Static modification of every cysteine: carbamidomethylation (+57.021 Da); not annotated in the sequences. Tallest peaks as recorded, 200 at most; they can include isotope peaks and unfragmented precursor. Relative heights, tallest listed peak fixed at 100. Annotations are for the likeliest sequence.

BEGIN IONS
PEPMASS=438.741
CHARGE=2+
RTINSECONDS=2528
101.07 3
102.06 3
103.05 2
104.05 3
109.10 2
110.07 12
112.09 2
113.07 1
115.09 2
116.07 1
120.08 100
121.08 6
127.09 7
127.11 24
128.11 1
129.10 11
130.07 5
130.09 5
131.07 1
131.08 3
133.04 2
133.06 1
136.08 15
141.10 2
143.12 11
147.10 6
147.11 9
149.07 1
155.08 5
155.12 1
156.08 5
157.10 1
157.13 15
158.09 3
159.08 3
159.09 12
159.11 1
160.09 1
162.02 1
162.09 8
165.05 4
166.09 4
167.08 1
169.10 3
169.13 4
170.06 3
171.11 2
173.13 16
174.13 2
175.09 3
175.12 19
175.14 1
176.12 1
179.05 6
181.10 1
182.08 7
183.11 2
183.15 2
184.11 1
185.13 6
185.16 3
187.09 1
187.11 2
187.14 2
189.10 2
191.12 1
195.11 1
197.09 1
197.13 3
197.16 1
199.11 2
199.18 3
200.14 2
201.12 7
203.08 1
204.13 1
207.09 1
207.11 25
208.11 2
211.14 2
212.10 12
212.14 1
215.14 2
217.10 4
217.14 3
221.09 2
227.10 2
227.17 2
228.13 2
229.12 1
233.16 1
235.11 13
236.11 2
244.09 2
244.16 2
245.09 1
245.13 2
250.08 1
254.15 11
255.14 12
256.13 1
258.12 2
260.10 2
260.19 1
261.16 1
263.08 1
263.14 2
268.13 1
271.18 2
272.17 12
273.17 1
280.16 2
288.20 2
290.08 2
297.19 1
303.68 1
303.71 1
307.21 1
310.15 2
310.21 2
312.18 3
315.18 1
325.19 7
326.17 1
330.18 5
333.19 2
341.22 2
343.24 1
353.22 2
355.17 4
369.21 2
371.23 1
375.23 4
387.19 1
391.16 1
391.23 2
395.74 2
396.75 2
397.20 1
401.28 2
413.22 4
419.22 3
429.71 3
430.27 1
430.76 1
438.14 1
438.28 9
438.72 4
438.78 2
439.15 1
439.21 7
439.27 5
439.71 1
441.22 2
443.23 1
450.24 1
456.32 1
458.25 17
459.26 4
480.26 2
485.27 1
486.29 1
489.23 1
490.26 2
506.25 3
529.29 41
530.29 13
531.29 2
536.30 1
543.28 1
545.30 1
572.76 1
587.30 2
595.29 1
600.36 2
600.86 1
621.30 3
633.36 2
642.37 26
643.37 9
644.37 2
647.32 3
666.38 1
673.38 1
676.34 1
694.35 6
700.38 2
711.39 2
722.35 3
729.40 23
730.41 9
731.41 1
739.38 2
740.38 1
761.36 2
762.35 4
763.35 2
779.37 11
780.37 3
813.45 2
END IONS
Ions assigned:
| m/z | ion |
|---|---|
| 112.09 | immonium R-17 |
| 120.08 | immonium F |
| 121.08 | immonium F isotope |
| 157.13 | IA-28 internal |
| 158.09 | y1-17 |
| 159.09 | immonium W |
| 160.09 | immonium W isotope |
| 173.13 | SI-28 internal |
| 174.13 | SI-28 internal isotope |
| 175.12 | y1 |
| 176.12 | y1 isotope |
| 183.11 | SI-18 internal |
| 185.13 | IA internal |
| 201.12 | SI internal |
| 207.11 | a2 |
| 208.11 | a2 isotope |
| 217.10 | b2-18 |
| 235.11 | b2 |
| 236.11 | b2 isotope |
| 255.14 | y2-17 |
| 272.17 | y2 |
| 273.17 | y2 isotope |
| 330.18 | b3-18 |
| 355.17 | AWP internal |
| 458.25 | y3 |
| 459.26 | y3 isotope |
| 529.29 | y4 |
| 530.29 | y4 isotope |
| 587.30 | b5-18 |
| 642.37 | y5 |
| 643.37 | y5 isotope |
| 711.39 | y6-18 |
| 729.40 | y6 |
| 730.41 | y6 isotope |
| 731.41 | y6 2nd isotope |
Proposed peptide: FSIAWPR 99%
Mods: none; Elemental formula: C43H61N11O9; Share of listed intensity explained: 48%; Backbone bonds with an ion: 6 of 6; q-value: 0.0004; Precursor neutral mass: 875.467 Da; Order taken from the database: none

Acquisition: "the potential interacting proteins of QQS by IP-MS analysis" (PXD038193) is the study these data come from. The sample material stems from Arabidopsis thaliana. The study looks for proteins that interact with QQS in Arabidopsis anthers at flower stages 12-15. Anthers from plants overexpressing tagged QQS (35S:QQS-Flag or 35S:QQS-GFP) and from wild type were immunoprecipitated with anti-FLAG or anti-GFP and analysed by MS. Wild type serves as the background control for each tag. Recorded for this sample: material: anthers; time: flower stage 12-15; genotype: wild type; extract: anti-FLAG immunoprecipitation. Protein digestion was performed with trypsin. For these measurements the instrument was LTQ and fragmentation was done by HCD.